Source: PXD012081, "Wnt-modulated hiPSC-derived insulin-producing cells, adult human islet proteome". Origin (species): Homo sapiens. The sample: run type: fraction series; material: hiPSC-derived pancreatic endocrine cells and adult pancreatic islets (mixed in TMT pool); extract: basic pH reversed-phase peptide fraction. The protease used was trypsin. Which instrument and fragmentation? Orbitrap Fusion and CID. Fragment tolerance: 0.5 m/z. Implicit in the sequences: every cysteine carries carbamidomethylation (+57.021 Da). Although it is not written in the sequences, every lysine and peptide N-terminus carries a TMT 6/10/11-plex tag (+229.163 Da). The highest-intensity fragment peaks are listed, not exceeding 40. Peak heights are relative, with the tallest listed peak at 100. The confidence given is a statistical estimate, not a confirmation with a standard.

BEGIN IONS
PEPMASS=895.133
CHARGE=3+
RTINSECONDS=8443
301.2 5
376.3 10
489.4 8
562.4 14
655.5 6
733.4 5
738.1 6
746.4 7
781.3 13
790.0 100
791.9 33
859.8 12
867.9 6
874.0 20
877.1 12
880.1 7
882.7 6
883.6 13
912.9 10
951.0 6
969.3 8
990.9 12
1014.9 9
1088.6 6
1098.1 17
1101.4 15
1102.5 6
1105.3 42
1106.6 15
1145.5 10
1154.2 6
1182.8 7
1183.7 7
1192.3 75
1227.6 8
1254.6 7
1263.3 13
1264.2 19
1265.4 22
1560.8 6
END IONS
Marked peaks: [(301.2, "b1+"), (376.3, "y1+"), (489.4, "y2+"), (655.5, "b4+"), (733.4, "y11++"), (746.4, "y4+"), (781.3, "y12-H2O++ or y12-NH3++"), (790.0, "y12++"), (791.9, "b13++"), (859.8, "y5+"), (874.0, "y14-H2O++"), (912.9, "b15++"), (969.3, "b16++"), (1014.9, "y16++"), (1088.6, "b8-NH3+"), (1098.1, "b18++"), (1105.3, "b8+"), (1145.5, "b19-H2O++"), (1192.3, "y19++"), (1560.8, "y12-H2O+")]
Likeliest peptide: APQETYADIGGLDNQIQEIK, carrying a sodium ion in place of a proton (+21.982 Da) at an undetermined site, probability 0.90
Protein match: 26S proteasome regulatory subunit 4 (PSMC1, P62191) | Protein positions: 179-198 | Species: Homo sapiens